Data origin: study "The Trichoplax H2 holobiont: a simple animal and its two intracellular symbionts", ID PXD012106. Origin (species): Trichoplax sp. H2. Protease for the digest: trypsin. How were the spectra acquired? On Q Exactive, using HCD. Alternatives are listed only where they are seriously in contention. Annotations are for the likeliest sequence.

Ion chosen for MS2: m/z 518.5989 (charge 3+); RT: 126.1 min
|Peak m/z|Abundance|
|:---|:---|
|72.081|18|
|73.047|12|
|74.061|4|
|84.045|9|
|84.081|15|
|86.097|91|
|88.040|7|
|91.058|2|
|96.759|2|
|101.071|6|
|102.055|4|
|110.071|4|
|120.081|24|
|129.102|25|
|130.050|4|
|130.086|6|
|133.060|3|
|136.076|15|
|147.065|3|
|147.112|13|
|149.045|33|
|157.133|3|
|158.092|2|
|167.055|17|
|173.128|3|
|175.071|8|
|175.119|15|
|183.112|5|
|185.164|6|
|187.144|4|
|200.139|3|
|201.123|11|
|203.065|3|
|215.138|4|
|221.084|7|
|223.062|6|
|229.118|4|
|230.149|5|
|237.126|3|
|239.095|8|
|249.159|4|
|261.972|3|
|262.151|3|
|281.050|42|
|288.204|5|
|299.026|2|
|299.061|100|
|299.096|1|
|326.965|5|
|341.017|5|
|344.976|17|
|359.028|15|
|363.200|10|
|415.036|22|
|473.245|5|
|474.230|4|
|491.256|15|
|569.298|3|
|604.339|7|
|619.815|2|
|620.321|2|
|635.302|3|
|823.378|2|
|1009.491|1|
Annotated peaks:
y1	175.119
y2	262.151
y3	363.200
y4	491.256
y5	604.339
y8	1009.491
y9++	569.298
y10++	619.815
b2	203.065
y1-NH3	158.092
y4-H2O	473.245
y4-NH3	474.230
y4-H2O++	237.126
a1	88.040
a2	175.071
imm(T)	74.061
imm(E-H2O)	84.045
imm(K-NH3)	84.081
imm(L/I)	86.097
imm(Q)	101.071
imm(E)	102.055
imm(F)	120.081
y10++ M+1	620.321
Matches:
* DSITKEEFLQTSR (prob. 99%)
Chemical formula: C66H108N18O25 | Theoretical neutral mass: 1552.7733 Da | Error: +1.0 ppm | Cleavages seen: 9 of 12 | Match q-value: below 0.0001 | Source protein: EF-hand domain-containing protein (TRIADDRAFT_21712, B3RPL0) | Precursor neutral mass: 1552.775 Da | Residues whose order the peaks leave open: D1-S2, E6-F8